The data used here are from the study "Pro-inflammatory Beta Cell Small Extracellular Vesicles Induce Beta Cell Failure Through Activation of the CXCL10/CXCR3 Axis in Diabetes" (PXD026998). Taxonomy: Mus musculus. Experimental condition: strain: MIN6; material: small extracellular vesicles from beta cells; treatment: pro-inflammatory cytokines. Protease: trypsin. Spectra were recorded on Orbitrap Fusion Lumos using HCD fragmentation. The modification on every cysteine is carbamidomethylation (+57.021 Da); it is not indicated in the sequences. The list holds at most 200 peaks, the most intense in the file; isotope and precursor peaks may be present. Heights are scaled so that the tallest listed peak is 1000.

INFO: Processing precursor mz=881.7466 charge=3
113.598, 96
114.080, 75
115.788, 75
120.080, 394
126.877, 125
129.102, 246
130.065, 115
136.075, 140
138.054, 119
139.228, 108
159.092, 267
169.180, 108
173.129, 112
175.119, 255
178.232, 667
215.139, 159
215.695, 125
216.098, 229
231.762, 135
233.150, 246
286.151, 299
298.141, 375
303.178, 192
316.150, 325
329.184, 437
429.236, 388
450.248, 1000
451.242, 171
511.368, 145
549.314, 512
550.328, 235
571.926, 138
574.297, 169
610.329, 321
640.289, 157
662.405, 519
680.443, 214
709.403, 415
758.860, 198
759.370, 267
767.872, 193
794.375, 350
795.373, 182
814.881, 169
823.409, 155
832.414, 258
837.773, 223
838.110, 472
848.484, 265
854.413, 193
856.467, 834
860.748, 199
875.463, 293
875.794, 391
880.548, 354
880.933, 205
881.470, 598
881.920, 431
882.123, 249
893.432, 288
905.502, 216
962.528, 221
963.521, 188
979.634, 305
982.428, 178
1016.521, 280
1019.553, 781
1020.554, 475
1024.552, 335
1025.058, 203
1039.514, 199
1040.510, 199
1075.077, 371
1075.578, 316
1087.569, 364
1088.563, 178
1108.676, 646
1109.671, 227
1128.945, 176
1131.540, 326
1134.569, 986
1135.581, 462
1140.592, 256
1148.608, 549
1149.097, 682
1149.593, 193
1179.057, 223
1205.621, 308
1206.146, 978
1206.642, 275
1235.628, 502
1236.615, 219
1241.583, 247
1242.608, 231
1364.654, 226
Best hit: unassigned